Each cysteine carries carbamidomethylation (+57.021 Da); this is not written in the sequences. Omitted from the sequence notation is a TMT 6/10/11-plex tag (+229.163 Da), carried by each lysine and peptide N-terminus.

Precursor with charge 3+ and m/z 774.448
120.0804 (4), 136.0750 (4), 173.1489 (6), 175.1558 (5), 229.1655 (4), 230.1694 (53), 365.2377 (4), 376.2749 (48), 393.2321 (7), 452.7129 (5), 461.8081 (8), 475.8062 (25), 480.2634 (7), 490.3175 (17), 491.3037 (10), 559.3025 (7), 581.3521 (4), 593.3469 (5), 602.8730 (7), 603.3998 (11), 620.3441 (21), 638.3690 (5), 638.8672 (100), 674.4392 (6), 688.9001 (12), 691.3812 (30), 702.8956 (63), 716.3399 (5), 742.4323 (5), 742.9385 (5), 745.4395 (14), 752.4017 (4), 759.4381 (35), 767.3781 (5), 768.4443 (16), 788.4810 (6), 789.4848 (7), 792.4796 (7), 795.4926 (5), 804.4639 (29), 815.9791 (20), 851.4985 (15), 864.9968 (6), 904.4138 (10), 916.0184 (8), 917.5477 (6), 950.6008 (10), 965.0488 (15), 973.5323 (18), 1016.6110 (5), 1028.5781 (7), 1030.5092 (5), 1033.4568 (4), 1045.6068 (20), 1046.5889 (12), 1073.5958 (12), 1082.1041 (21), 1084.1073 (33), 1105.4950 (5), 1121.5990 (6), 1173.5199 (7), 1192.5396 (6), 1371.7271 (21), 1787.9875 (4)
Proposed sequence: YSLKPNDQILAEDK
Reliability: 0.99
Bonds covered: 12 of 13; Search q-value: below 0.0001; Source protein: Adenosine kinase (ADK, A0ABI8A0C3); Location: 77-90; Taxon: Felis catus; Neutral mass: 2320.322 Da; Order taken from the database: P5-N6
Peak assignments: {"136.08": "Y immonium", "230.17": "intact tag", "365.24": "a1", "376.27": "y1", "393.23": "b1", "475.81": "b4(2+)", "480.26": "b2", "491.30": "y2", "581.35": "b6(2+)", "593.35": "b3", "620.34": "y3", "638.87": "b7(2+)", "691.38": "y4", "702.90": "b8(2+)", "759.44": "b9(2+)", "768.44": "parent-18(3+)", "804.46": "y5", "815.98": "b10(2+)", "851.50": "b11(2+)", "865.00": "y11(2+)", "916.02": "b12(2+)", "917.55": "y6", "950.60": "b4", "965.05": "y13(2+)", "973.53": "b13(2+)", "1028.58": "y7-17", "1045.61": "y7", "1371.73": "y10"}

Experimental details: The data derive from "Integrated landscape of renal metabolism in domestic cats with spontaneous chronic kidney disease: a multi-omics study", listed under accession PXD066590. The material is from Felis catus. Sample conditions: material: kidney cortex. Enzymatic digestion was performed using trypsin. Mass spectrometer used: Orbitrap Fusion Lumos.